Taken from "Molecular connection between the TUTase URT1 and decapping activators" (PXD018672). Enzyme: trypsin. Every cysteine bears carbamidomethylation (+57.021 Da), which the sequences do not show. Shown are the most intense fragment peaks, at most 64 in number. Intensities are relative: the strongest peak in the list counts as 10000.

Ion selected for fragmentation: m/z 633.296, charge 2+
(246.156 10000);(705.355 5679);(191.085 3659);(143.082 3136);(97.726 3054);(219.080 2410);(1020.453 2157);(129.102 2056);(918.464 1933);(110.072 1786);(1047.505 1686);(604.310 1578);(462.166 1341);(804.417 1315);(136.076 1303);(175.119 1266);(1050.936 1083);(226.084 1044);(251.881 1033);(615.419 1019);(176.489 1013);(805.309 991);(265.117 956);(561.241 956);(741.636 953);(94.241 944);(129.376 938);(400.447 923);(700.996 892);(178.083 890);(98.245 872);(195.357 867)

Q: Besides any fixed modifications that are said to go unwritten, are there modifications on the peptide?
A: No, nothing to report.

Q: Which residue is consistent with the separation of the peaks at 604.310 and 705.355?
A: Taking the difference yields 101.045, in agreement with threonine (T), residue mass 101.048.

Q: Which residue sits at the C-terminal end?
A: R = arginine.

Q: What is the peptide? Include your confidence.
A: SMENVTKDDAR
Confidence in the match: high, 99%

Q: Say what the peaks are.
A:
m/z 175.119: y1 +R
m/z 246.156: y2 +A
m/z 604.310: y5 +KDD
m/z 705.355: y6 +T
m/z 804.417: y7 +V
m/z 918.464: y8 +N
m/z 1047.505: y9 +E
m/z 219.080: b2 +SM
m/z 462.166: b4 +EN
m/z 191.085: a2

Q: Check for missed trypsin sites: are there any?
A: 1, C-terminal to K7.

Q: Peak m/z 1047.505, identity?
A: It is y9 at m/z 1047.505: the last 9 residues (ENVTKDDAR), charge 1+.